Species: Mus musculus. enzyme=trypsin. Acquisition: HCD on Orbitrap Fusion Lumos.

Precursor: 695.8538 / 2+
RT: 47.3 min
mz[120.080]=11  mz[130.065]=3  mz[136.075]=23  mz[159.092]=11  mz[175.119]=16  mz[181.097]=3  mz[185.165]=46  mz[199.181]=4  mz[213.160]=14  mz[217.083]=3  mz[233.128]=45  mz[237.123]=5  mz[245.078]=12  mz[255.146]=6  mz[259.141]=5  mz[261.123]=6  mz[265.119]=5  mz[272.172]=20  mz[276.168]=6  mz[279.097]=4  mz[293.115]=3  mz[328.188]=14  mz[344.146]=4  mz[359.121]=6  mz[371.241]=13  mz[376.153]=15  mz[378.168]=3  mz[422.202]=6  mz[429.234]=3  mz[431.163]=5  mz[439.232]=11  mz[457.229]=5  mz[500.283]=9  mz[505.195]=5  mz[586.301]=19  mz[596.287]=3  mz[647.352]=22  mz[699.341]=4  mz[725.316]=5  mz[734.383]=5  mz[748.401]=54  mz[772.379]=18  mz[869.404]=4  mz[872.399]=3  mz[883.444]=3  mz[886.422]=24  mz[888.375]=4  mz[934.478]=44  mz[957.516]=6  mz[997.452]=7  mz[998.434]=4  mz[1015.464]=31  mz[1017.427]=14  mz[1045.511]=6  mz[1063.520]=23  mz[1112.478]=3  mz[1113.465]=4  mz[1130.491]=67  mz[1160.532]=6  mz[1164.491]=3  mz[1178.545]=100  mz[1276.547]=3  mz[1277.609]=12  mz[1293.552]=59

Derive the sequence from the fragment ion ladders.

From precursor m/z 695.8538 and charge 2+, the neutral mass comes to 1389.693 Da.

Stepping through the y ions from the C-terminus, beginning from water plus a proton (19.018):
y1 175.119: +156.101 = R
y2 272.172: +97.053 = P
y3 371.241: +99.069 = V
y4 500.283: +129.042 = E
y5 647.352: +147.069 = F
y6 748.401: +101.049 = T
y7 934.478: +186.077 = W
y8 1063.520: +129.042 = E
y9 1178.545: +115.025 = D
y10 1277.609: +99.064 = V
Gap between the last y ion and the whole peptide (MH+): 113.09 = L/I

The b series goes from the N-terminus, and its starting value is a proton (1.007):
b2 213.160: +212.153 = a gap (could be L/I + V, in either order)
b3 328.188: +115.028 = D
b4 457.229: +129.041 = E

Sequence matched: LVDEWTFEVPR (theoretical mass 1389.693 Da). Note that the steps do not separate L from I.

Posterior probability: 99%
Labelled peaks:
| m/z | ion |
|---|---|
| 120.080 | imm. F |
| 159.092 | imm. W |
| 175.119 | y1 |
| 185.165 | a2 |
| 213.160 | b2 |
| 217.083 | int(DE-CO) |
| 245.078 | int(DE) |
| 255.146 | y2-NH3 |
| 272.172 | y2 |
| 328.188 | b3 |
| 344.146 | int(VDE) |
| 371.241 | y3 |
| 378.168 | int(TFE) |
| 429.234 | a4 |
| 457.229 | b4 |
| 500.283 | y4 |
| 647.352 | y5 |
| 748.401 | y6 |
| 934.478 | y7 |
| 1045.511 | y8-H2O |
| 1063.520 | y8 |
| 1160.532 | y9-H2O |
| 1178.545 | y9 |
| 1277.609 | y10 |